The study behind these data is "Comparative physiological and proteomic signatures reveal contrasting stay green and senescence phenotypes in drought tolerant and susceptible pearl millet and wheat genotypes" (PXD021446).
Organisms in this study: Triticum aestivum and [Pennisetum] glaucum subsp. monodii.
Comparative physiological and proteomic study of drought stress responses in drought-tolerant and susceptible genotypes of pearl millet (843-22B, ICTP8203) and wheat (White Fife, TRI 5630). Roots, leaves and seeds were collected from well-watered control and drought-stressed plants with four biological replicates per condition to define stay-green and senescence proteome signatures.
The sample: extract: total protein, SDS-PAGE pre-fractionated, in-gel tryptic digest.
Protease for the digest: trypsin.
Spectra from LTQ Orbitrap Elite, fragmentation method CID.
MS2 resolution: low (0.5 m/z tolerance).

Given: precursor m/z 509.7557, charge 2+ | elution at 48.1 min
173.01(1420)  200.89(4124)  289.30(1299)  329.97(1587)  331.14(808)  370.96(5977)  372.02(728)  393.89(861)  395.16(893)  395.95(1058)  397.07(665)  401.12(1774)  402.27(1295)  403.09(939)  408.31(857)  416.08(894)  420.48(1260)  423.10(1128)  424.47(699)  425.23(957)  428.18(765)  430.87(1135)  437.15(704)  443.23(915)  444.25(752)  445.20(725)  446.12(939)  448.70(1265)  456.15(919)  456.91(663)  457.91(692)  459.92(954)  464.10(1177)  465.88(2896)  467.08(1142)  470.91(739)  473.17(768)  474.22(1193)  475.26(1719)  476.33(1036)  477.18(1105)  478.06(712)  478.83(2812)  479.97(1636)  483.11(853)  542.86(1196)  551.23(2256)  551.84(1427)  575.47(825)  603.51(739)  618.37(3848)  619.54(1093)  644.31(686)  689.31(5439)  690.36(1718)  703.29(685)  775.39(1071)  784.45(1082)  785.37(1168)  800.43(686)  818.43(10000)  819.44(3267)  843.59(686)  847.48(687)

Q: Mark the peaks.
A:
289.30,y3 +AAK
402.27,y4 +L
618.37,y6 +ES
689.31,y7 +A
818.43,y8 +E
474.22,y9++ +E
200.89,b2 +AE
329.97,b3 +E
401.12,b4 +A
800.43,y8-H2O
173.01,a2
619.54,y6 M+1
690.36,y7 M+1
819.44,y8 M+1

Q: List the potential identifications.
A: AEEAESLAAK [99%]